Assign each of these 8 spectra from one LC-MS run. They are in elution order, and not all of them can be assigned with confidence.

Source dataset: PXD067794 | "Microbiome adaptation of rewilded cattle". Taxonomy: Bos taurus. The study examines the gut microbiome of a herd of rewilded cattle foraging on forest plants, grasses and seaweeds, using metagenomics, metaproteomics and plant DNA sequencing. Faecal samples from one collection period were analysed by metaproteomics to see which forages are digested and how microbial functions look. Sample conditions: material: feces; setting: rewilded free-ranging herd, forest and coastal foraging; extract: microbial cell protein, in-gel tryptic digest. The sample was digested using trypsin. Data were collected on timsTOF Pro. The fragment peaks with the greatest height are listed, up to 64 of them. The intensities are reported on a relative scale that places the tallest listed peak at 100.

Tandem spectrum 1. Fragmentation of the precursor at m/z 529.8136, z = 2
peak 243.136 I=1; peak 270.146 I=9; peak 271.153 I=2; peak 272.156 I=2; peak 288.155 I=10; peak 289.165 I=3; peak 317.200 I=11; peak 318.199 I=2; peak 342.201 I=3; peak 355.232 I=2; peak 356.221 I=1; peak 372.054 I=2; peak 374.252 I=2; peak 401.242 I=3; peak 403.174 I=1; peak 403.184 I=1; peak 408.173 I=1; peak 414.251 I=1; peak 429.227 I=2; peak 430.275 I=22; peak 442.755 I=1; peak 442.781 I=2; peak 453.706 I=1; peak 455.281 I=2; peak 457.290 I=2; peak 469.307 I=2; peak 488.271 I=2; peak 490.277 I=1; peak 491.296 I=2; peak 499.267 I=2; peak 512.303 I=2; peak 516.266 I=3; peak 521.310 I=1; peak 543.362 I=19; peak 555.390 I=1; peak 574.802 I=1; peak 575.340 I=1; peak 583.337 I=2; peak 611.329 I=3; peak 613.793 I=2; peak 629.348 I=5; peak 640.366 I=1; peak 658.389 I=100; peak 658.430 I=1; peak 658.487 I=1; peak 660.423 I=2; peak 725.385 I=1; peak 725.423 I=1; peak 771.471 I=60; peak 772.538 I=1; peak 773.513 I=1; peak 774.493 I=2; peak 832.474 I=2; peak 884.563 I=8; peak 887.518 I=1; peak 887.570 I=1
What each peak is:
270.15: b3-H2O
288.16: b3
342.20: internal LLD
401.24: b4
430.28: y4
442.78: y8++
488.27: a5
516.27: b5
543.36: y5
629.35: b6
658.39: y6
771.47: y7
884.56: y8
Peptide call: SSLLDILAAR
Probability: 99%
Lower-ranked matches: none

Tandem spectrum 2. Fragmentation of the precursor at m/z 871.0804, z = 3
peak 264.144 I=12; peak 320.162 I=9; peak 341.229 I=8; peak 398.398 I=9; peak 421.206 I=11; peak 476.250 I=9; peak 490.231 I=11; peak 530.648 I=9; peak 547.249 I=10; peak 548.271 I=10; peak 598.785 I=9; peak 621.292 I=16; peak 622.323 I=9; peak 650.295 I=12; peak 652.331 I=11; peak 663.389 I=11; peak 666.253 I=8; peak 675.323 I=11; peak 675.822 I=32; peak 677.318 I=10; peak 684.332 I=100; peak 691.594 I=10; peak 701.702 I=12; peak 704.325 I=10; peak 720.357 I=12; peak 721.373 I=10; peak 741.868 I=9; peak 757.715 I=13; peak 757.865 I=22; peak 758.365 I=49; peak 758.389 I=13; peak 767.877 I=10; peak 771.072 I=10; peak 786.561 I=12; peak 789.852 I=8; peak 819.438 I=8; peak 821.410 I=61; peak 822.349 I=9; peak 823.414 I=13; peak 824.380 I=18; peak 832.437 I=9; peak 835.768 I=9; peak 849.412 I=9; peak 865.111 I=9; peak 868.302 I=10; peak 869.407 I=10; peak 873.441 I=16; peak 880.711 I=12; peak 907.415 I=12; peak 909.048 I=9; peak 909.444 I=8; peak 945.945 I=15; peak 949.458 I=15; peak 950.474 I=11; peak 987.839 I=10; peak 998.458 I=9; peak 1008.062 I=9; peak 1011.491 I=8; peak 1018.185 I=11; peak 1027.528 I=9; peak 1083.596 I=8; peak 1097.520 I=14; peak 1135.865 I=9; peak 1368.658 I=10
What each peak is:
320.16: b3
421.21: b4
490.23: b5-H2O
547.25: internal PGTYQ
598.79: y10-NH3++
621.29: y5
652.33: y12-CH4SO++
675.32: y12-H2O++
675.82: y12-NH3++
684.33: y12++
704.33: b7-H2O
720.36: y6
757.87: y13++
821.41: y7
869.41: b8
949.46: y8
1097.52: b10
Peptide call: GVYTSDVFDLFPGTYQTVEM(+15.99)TPK
Probability: 90%
Lower-ranked matches: none

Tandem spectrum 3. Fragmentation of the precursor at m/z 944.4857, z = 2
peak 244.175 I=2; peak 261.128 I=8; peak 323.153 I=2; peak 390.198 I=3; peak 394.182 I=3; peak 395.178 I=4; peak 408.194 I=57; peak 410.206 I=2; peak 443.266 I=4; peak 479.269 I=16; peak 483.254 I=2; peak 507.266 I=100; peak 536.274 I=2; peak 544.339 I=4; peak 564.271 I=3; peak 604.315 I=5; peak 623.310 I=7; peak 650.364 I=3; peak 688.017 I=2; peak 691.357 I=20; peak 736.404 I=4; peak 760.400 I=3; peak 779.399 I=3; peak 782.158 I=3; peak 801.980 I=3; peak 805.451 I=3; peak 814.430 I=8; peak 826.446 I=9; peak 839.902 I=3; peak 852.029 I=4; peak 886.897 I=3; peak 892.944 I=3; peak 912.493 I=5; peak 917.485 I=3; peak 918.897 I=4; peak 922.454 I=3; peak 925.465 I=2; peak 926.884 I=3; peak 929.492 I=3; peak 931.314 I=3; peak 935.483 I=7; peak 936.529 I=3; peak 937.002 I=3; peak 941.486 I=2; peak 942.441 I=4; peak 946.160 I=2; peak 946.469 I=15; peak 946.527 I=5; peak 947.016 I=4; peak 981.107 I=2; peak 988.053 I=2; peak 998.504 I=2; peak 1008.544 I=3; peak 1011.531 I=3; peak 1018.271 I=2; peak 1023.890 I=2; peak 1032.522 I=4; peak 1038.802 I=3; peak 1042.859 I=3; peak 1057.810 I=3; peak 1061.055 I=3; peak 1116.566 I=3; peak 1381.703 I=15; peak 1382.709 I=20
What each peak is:
261.13: b2
408.19: b3
443.27: b4-CH4SO
479.27: a4
507.27: b4
536.27: y4
604.32: b5
623.31: y5
691.36: b6
736.40: y6
814.43: y14++
912.49: precursor-CH4SO++
935.48: precursor-H2O++
1381.70: y12
1382.71: y12 isotope
Peptide call: M(+15.99)IFVPSSLNFLSLM(+15.99)EK
Probability: 99%
Lower-ranked matches: none

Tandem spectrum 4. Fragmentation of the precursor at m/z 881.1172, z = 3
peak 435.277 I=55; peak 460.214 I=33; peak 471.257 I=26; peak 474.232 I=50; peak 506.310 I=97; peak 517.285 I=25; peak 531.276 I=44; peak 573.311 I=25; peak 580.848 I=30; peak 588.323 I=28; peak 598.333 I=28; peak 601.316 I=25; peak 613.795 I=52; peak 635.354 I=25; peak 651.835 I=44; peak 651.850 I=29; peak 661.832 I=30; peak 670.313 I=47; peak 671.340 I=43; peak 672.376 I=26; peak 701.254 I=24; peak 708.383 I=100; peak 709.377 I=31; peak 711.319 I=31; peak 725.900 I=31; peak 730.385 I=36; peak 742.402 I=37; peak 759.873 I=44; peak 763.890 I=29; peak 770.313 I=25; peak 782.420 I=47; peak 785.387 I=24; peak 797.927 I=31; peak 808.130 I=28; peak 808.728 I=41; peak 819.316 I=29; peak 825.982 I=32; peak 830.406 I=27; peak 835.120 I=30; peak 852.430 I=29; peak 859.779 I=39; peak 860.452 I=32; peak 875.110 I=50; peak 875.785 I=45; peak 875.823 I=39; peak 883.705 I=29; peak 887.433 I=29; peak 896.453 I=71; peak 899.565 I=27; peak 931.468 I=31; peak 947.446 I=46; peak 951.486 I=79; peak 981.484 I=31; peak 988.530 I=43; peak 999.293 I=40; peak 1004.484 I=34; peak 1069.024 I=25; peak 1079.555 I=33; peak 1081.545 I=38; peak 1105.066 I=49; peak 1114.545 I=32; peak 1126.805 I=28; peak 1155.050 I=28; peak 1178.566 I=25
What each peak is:
435.28: y3
474.23: b8++
506.31: y4
531.28: y9-H2O++
598.33: b5
613.80: y10++
651.84: b11++
661.83: y11-NH3++
708.38: b12++
859.78: precursor-CH4SO+++
875.11: precursor-H2O+++
887.43: b15-H2O++
896.45: b15++
931.47: b16-NH3++
947.45: b8
951.49: y8
1004.48: b17++
1079.56: y9
Peptide call: NRDVLFSDLIELM(+15.99)QTSEQAFLR
Probability: 90%
Lower-ranked matches: none

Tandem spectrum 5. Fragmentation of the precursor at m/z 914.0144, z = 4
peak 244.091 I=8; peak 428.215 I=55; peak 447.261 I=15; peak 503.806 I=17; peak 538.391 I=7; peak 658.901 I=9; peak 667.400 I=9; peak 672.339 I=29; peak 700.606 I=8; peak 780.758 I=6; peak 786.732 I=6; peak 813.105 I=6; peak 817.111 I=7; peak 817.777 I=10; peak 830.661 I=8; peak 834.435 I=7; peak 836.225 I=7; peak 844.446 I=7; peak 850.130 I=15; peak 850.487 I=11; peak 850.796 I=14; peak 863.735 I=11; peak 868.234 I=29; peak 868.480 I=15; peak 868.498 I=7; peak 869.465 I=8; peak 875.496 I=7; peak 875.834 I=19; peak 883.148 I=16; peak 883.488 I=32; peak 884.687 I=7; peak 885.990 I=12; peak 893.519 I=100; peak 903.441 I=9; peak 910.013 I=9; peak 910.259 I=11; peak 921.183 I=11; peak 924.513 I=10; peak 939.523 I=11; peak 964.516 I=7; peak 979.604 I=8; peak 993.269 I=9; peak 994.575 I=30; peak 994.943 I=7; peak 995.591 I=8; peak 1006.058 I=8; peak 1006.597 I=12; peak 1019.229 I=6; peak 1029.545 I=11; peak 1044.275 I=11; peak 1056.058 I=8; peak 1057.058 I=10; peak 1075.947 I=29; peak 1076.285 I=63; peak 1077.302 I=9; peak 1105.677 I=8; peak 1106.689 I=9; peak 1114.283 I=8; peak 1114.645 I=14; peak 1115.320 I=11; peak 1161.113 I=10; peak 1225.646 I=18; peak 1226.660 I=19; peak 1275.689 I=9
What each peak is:
428.22: b4
447.26: y8++
503.81: y9++
667.40: y18+++
672.34: b6
875.50: y24+++
875.83: y24+++ isotope
893.52: y8
924.51: y25+++
994.58: y27+++
1006.60: y9
1029.55: b9
1056.06: b19++
1075.95: y29+++
1076.29: y29+++ isotope
1105.68: y10
1106.69: y10 isotope
1114.28: y30+++
1161.11: b21++
Peptide call: LAQDPFPLFPGEVLEKDITPLQVVLPNTALHLK
Probability: 90%
Lower-ranked matches: none

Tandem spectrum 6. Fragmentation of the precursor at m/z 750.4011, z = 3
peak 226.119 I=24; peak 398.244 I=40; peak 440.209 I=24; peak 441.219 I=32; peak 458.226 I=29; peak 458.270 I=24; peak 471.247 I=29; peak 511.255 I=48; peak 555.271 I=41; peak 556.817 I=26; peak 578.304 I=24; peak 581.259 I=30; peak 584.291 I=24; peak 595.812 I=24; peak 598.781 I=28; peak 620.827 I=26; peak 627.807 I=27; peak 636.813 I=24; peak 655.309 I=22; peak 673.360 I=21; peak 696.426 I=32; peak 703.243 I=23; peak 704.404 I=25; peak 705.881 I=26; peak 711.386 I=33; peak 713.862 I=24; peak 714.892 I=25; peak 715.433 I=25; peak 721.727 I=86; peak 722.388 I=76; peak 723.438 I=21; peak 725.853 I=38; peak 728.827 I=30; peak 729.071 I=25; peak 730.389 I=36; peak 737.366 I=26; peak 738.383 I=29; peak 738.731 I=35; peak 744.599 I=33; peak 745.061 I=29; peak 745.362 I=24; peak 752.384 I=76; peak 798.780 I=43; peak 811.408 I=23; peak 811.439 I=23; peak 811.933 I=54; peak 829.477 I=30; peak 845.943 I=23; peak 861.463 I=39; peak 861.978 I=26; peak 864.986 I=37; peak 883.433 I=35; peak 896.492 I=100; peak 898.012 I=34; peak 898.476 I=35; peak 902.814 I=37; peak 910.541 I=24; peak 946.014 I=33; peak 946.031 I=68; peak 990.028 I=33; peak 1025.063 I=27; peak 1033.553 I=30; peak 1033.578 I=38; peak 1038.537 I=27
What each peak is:
440.21: b5-H2O
458.23: b5
511.26: b6-H2O
729.07: precursor-CH4SO+++
811.44: y14++
896.49: y16++
946.01: y17++
Peptide call: SPSSVAVAELVAM(+15.99)FLEGLKER
Probability: 60%
Lower-ranked matches: none

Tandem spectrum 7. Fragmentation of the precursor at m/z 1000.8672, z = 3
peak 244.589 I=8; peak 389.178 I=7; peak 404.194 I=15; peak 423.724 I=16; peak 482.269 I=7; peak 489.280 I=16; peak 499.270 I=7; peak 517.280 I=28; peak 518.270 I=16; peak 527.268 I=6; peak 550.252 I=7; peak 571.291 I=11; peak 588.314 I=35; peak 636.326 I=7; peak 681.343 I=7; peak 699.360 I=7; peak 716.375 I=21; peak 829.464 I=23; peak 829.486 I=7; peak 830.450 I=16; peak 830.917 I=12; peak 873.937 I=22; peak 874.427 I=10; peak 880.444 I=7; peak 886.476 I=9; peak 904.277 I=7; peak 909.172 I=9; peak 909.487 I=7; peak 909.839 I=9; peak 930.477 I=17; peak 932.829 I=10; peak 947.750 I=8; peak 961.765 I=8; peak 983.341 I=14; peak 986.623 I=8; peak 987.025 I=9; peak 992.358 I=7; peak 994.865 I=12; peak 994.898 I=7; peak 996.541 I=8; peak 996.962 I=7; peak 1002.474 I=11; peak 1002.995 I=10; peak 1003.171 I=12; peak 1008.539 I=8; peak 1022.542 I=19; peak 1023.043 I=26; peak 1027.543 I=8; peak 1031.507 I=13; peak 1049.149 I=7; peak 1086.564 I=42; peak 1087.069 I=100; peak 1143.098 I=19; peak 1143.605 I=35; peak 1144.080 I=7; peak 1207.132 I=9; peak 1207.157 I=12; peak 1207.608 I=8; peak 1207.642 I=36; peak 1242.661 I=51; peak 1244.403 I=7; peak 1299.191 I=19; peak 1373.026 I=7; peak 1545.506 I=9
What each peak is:
404.19: b4
423.72: y7++
489.28: a5
499.27: b5-H2O
517.28: b5
571.29: b6-NH3
588.31: b6
636.33: y11-H2O++
716.38: b7
829.46: b8
873.94: y16++
930.48: y17++
932.83: y26+++
987.03: y18++
994.87: precursor-H2O+++
1022.54: y19++
1023.04: y19++ isotope
1086.56: y20++
1087.07: y20++ isotope
1143.10: y21++
1143.61: y21++ isotope
1207.13: y22++
1242.66: y23++
1299.19: y24++
Peptide call: FGAQLAQIQALISGIEAQLSDVRADTER
Probability: 90%
Lower-ranked matches: none

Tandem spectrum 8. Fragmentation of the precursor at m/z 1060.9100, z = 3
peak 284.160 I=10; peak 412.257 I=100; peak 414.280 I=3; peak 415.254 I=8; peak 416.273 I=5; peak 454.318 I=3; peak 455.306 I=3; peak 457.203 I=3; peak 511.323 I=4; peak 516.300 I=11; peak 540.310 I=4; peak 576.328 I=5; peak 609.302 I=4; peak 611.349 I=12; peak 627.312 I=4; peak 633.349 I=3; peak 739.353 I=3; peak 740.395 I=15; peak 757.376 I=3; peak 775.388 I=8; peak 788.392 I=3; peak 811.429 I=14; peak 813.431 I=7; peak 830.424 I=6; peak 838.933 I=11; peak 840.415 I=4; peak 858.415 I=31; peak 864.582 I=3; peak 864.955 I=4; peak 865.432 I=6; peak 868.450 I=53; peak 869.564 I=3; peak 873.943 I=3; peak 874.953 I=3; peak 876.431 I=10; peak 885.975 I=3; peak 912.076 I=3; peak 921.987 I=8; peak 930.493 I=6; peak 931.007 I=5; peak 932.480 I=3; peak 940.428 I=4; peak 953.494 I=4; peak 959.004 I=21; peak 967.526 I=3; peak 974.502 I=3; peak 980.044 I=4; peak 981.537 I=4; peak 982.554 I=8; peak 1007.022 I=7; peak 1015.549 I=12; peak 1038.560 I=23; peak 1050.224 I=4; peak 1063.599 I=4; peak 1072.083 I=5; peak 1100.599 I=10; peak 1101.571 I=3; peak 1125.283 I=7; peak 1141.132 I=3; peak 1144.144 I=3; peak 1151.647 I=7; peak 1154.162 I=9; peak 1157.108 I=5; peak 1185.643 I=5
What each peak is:
284.16: b3-H2O
412.26: y4
415.25: b4
516.30: b5
540.31: y5
576.33: y12++
611.35: y6
740.40: y7
757.38: b8-H2O
775.39: b8
811.43: y8
858.42: b9-H2O
868.45: y9
876.43: b9
981.54: y10
982.55: y20-NH3++
1038.56: y11
1144.14: y23-H2O++
1151.65: y12
Peptide call: STLITDGSTPINLFNTALGLLGLGAEAQPPAK
Probability: 90%
Lower-ranked matches: none